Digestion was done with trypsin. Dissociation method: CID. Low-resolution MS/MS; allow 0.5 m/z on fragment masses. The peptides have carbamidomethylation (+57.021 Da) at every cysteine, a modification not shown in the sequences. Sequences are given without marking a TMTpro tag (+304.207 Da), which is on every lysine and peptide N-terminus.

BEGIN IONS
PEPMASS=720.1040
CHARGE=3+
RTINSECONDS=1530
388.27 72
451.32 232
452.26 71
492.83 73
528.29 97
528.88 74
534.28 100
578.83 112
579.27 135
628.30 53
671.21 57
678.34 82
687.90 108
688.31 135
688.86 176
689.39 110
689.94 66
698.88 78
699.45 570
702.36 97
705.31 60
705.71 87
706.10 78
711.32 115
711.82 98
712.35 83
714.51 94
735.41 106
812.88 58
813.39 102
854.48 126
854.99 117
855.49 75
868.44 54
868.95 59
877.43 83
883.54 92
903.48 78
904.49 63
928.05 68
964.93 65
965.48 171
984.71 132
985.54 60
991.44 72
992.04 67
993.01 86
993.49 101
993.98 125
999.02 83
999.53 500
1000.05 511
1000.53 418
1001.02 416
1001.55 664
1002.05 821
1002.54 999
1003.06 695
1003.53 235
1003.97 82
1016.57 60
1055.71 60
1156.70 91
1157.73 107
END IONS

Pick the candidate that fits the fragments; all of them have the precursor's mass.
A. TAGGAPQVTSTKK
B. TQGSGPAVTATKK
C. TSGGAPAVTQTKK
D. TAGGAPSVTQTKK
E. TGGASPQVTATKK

(B)
Matched fragment ions of the b and y series: 8 for A, 18 for B, 7 for C, 8 for D and 14 for E.

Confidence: 0.99
Peak labels: 1002.54: b8, 451.32: y1, 984.71: y3, 854.48: b12^2+, 578.83: b10-H2O^2+ or y5^2+, 735.41: b5, 813.39: y11^2+, 534.28: b2, 883.54: y2, 1156.70: y5, 877.43: y12^2+, 678.34: b4, 903.48: b7, 1055.71: y4, 628.30: y6^2+